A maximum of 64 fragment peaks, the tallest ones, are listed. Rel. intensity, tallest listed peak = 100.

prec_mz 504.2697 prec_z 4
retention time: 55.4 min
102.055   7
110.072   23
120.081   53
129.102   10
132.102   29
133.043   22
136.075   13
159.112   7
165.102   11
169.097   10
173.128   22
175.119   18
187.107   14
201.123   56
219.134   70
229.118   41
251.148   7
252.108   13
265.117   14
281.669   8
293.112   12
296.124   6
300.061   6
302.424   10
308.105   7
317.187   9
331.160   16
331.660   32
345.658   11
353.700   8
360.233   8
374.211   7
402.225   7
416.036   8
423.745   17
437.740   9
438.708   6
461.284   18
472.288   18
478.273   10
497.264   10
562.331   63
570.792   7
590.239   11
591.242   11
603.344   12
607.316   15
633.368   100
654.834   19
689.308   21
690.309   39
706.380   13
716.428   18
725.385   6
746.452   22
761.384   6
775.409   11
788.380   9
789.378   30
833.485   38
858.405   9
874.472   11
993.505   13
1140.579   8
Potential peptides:
  VELLHNPAFC[+57.0215]SLATTK[+57.0215]R (confidence 90%)
Formula: C88H144N26O26S | Calculated monoisotopic mass: 2013.0466 Da | Precursor mass error: +1.5 ppm | Bond coverage: 12 of 16 | Observed mass: 2013.050 Da
Matched peaks:
102.055   7 "imm E"
110.072   23 "imm H"
120.081   53 "imm F"
129.102   10 "unassigned"
132.102   29 "unassigned"
133.043   22 "imm C(cam)"
136.075   13 "unassigned"
159.112   7 "unassigned"
165.102   11 "unassigned"
169.097   10 "internal PA"
173.128   22 "unassigned"
175.119   18 "y1+"
187.107   14 "unassigned"
201.123   56 "a2+"
219.134   70 "unassigned"
229.118   41 "b2+"
251.148   7 "internal LH"
252.108   13 "internal HN"
265.117   14 "unassigned"
281.669   8 "y4++"
293.112   12 "unassigned"
296.124   6 "unassigned"
300.061   6 "unassigned"
302.424   10 "unassigned"
308.105   7 "internal FC[+57.0215]"
317.187   9 "y5++"
331.160   16 "unassigned"
331.660   32 "unassigned"
345.658   11 "unassigned"
353.700   8 "b6++"
360.233   8 "y2+"
374.211   7 "unassigned"
402.225   7 "b7++"
416.036   8 "unassigned"
423.745   17 "unassigned"
437.740   9 "b8++"
438.708   6 "unassigned"
461.284   18 "y3+"
472.288   18 "unassigned"
478.273   10 "unassigned"
497.264   10 "y8++"
562.331   63 "y4+"
570.792   7 "y9++"
590.239   11 "unassigned"
591.242   11 "unassigned"
603.344   12 "unassigned"
607.316   15 "unassigned"
633.368   100 "y5+"
654.834   19 "y11++"
689.308   21 "unassigned"
690.309   39 "unassigned"
706.380   13 "b6+"
716.428   18 "unassigned"
725.385   6 "unassigned"
746.452   22 "y6+"
761.384   6 "unassigned"
775.409   11 "unassigned"
788.380   9 "unassigned"
789.378   30 "unassigned"
833.485   38 "y7+"
858.405   9 "unassigned"
874.472   11 "b8+"
993.505   13 "y8+"
1140.579   8 "y9+"

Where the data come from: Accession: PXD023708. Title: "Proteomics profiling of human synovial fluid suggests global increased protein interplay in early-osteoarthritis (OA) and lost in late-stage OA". Biological source: Homo sapiens. The sample: material: synovial fluid; clinical group: knee osteoarthritis. Protease used: trypsin. Which instrument and fragmentation? Q Exactive HF-X and HCD.